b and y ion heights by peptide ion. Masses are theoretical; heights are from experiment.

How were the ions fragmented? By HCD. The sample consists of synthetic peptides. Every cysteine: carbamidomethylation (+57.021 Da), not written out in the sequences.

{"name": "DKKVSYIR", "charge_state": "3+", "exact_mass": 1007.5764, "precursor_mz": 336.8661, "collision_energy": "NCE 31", "ions": {"144.605": [10, "y2++"], "175.119": [670, "y1"], "226.137": [20, "y3++"], "236.150": [30, "b4++"], "244.129": [100, "b2"], "288.203": [1000, "y2"], "319.187": [20, "y5++"], "372.224": [60, "b3"], "383.235": [90, "y6++"], "447.282": [50, "y7++"], "451.266": [650, "y3"], "471.293": [50, "b4"], "538.298": [710, "y4"], "637.367": [260, "y5"], "765.462": [40, "y6"]}}

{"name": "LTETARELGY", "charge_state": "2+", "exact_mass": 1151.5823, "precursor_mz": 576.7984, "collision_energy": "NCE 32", "ions": {"182.081": [210, "y1"], "215.139": [250, "b2"], "239.103": [180, "y2"], "401.209": [40, "b7++"], "637.330": [110, "y5"], "708.367": [210, "y6"], "801.410": [130, "b7"], "809.415": [640, "y7"], "914.494": [120, "b8"], "938.458": [1000, "y8"], "971.516": [100, "b9"], "1039.505": [470, "y9"]}}

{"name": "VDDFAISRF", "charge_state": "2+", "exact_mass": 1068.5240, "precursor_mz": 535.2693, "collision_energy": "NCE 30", "ions": {"166.086": [800, "y1"], "215.103": [270, "b2"], "330.130": [480, "b3"], "409.219": [460, "y3"], "522.303": [670, "y4"], "548.235": [60, "b5"], "593.341": [960, "y5"], "740.409": [720, "y6"], "855.436": [510, "y7"], "904.452": [80, "b8"], "970.463": [1000, "y8"]}}

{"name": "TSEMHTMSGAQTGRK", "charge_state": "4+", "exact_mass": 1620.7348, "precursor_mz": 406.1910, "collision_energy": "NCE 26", "ions": {"147.113": [20, "y1"], "189.087": [280, "b2"], "231.145": [90, "y4++"], "293.618": [10, "b5++"], "295.174": [90, "y5++"], "318.130": [10, "b3"], "330.693": [90, "y6++"], "344.142": [20, "b6++"], "359.204": [90, "y7++"], "360.235": [230, "y3"], "391.865": [260, "y11+++"], "402.720": [220, "y8++"], "435.545": [290, "y12+++"], "453.178": [20, "b8++"], "461.283": [690, "y4"], "468.240": [130, "y9++"], "478.559": [190, "y13+++"], "507.570": [1000, "y14+++"], "518.764": [300, "y10++"], "586.229": [70, "b5"], "587.293": [270, "y11++"], "589.342": [330, "y5"], "652.814": [150, "y12++"], "660.379": [40, "y6"], "717.400": [70, "y7"], "804.432": [110, "y8"], "935.473": [20, "y9"], "962.371": [10, "b9"]}}

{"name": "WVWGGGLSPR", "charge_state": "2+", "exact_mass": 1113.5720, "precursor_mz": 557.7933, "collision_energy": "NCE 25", "ions": {"175.119": [10, "y1"], "272.172": [20, "y2"], "286.155": [320, "b2"], "359.204": [30, "y3"], "415.219": [110, "y8++"], "472.234": [40, "b3"], "529.256": [20, "b4"], "529.309": [10, "y5"], "586.331": [70, "y6"], "643.352": [310, "y7"], "829.432": [1000, "y8"], "928.500": [60, "y9"]}}

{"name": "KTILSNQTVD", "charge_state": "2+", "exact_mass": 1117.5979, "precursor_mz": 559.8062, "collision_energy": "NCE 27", "ions": {"134.045": [229, "y1"], "230.150": [66, "b2"], "233.113": [623, "y2"], "334.161": [82, "y3"], "343.234": [213, "b3"], "393.229": [229, "b7++"], "443.753": [721, "b8++"], "456.318": [558, "b4"], "462.219": [33, "y4"], "493.287": [82, "b9++"], "543.350": [148, "b5"], "576.262": [33, "y5"], "657.393": [82, "b6"], "663.294": [49, "y6"], "776.378": [49, "y7"], "785.452": [344, "b7"], "886.499": [1000, "b8"], "985.568": [98, "b9"]}}

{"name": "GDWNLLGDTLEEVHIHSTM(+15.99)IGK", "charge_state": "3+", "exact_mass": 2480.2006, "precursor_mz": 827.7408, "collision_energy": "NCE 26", "ions": {"147.113": [60, "y1"], "359.135": [20, "b3"], "473.178": [60, "b4"], "586.262": [170, "b5"], "634.327": [30, "y11++"], "698.848": [60, "y12++"], "699.346": [110, "b6"], "755.390": [30, "y13++"], "756.367": [20, "b7"], "789.392": [70, "y7"], "790.373": [30, "b14++"], "805.914": [120, "y14++"], "863.427": [120, "y15++"], "891.938": [1000, "y16++"], "902.476": [20, "y8"], "948.480": [830, "y17++"], "1005.022": [200, "y18++"], "1039.535": [30, "y9"], "1062.044": [140, "y19++"]}}

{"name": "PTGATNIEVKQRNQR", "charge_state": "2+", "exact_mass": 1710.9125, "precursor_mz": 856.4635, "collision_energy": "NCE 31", "ions": {"175.119": [1000, "y1"], "256.129": [211, "b3"], "303.178": [263, "y2"], "327.166": [438, "b4"], "417.220": [491, "y3"], "464.775": [333, "y7++"], "542.257": [316, "b6"], "573.322": [333, "y4"], "585.839": [228, "y9++"], "655.341": [579, "b7"], "693.384": [246, "y11++"], "757.413": [1000, "y13++"], "784.384": [246, "b8"], "807.937": [684, "y14++"], "829.475": [211, "y6"], "883.452": [298, "b9"], "928.544": [860, "y7"], "1057.586": [228, "y8"], "1295.707": [281, "b12"], "1537.808": [211, "b14"]}}

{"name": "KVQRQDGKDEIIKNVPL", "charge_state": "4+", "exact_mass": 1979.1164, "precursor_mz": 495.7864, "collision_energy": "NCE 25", "ions": {"132.102": [50, "y1"], "229.155": [820, "y2"], "328.223": [10, "y3"], "378.212": [30, "b6++"], "395.539": [20, "b10+++"], "433.233": [110, "b11+++"], "470.770": [10, "b8++"], "470.928": [40, "b12+++"], "513.626": [40, "b13+++"], "528.283": [30, "b9++"], "551.641": [140, "b14+++"], "570.361": [70, "y5"], "584.664": [990, "b15+++"], "584.992": [1000, "y15+++"], "592.805": [50, "b10++"], "617.015": [30, "b16+++"], "618.014": [110, "y16+++"], "649.347": [70, "b11++"], "683.445": [80, "y6"], "705.889": [70, "b12++"], "769.936": [70, "b13++"], "812.437": [40, "b7"], "812.954": [20, "y14++"], "826.958": [20, "b14++"]}}

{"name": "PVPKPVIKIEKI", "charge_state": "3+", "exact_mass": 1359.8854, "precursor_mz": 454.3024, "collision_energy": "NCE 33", "ions": {"132.102": [140, "y1"], "197.128": [800, "b2"], "260.197": [150, "y2"], "309.702": [20, "b6++"], "422.276": [70, "b4"], "470.315": [480, "y8++"], "502.324": [100, "y4"], "534.363": [130, "y9++"], "582.889": [210, "y10++"], "618.397": [20, "b6"], "630.419": [200, "y5"], "632.424": [40, "y11++"], "743.503": [140, "y6"], "842.571": [50, "y7"], "939.624": [1000, "y8"], "1067.719": [30, "y9"]}}

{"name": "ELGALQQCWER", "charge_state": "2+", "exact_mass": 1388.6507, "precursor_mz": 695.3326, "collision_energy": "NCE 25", "ions": {"175.119": [190, "y1"], "243.134": [160, "b2"], "300.155": [150, "b3"], "304.162": [170, "y2"], "371.193": [240, "b4"], "453.698": [110, "y6++"], "484.277": [120, "b5"], "490.241": [200, "y3"], "510.240": [220, "y7++"], "545.759": [60, "y8++"], "574.269": [260, "y9++"], "612.335": [50, "b6"], "630.811": [80, "y10++"], "650.271": [440, "y4"], "740.394": [40, "b7"], "778.330": [740, "y5"], "900.424": [20, "b8"], "906.389": [1000, "y6"], "1019.473": [550, "y7"], "1090.510": [100, "y8"], "1147.531": [470, "y9"]}}